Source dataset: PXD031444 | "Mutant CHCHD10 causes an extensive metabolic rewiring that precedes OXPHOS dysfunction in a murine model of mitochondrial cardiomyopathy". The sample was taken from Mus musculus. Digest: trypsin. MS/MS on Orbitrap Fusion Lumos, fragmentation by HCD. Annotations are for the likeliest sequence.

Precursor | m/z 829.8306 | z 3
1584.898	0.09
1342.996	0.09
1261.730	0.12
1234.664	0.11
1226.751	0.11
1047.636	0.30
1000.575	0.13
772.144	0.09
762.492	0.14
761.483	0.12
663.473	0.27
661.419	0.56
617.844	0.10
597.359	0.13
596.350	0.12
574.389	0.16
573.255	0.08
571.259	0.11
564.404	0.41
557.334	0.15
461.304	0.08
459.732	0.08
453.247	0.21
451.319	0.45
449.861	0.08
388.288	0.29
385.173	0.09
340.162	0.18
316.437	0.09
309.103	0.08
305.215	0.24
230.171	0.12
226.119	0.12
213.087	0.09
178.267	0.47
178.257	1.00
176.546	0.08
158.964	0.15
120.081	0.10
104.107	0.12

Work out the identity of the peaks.
451.32 y1 +K[TMTpro], 564.40 y2 +L, 663.47 y3 +V, 1047.64 y7, 1261.73 y9 +VD, 661.42 b3 +DIK[TMTpro], 1000.58 b6 +PQN, 557.33 b7^2+ +L, 1226.75 b8 +L, 340.16 internal-PQN, 385.17 internal-PDTA, 453.25 internal-PQNL, 305.22 whole tag

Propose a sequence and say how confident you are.
#1 DIK[TMTpro]PQNLLVDPDTAVLK[TMTpro]	secure, 99%

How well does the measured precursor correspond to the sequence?
Compared with the calculated m/z (829.8274), the error amounts to +3.8 ppm.